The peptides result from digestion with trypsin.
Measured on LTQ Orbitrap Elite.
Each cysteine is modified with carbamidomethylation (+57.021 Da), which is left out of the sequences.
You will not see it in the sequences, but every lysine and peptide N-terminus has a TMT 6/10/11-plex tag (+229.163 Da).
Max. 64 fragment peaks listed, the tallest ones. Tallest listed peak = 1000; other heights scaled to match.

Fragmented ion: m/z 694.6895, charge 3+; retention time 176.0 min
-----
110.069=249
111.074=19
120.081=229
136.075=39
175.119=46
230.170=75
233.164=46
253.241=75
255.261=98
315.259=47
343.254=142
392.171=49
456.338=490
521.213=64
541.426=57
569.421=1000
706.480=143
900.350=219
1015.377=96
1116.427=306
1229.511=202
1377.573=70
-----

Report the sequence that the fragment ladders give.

Precursor m/z = 694.6895, charge = 3+, neutral mass = 2081.047 Da.

The y ions, taken from the C-terminus, build up from water plus a proton (19.018):
y1 175.119: +156.101 = R
y3 392.171: +217.052 = a gap that may be C(+57.02) + G (this step gives no order)
y4 521.213: +129.042 = E
y 900.350: +379.137 = a stretch of undetermined residues
y 1015.377: +115.027 = D
y 1116.427: +101.050 = T
y 1229.511: +113.084 = L/I
Final y -> MH+: 852.54 = a stretch of undetermined residues

The b series goes from the N-terminus, and its starting value is a proton (1.007):
b1 343.254: +342.247 = L/I with the terminal +229.16
b2 456.338: +113.084 = L/I
b3 569.421: +113.083 = L/I
b4 706.480: +137.059 = H

The complement of y 1229.511 lies 147.07 from b 706.480: F

Result: LLLHFLTD[379.137 Da]E[217.052 Da]R, incomplete where a mass is shown. Read L as L or I.

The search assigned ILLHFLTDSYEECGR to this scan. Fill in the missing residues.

379.137 Da is SYE, whose residues add up to 379.138.
217.052 Da is C(+57.02)G, whose residues add up to 217.052.
Whole peptide: calculated 2081.045 Da, measured 2081.047.

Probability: 99%
Fragment matches: 569.421 -> b3; 456.338 -> b2; 1116.427 -> y9; 110.069 -> Imm-H; 120.081 -> Imm-F; 900.350 -> y7; 1229.511 -> y10; 706.480 -> b4; 343.254 -> b1; 1015.377 -> y8; 230.170 -> tag ion; 521.213 -> y4; 541.426 -> a3; 392.171 -> y3; 315.259 -> a1; 175.119 -> y1; 136.075 -> Imm-Y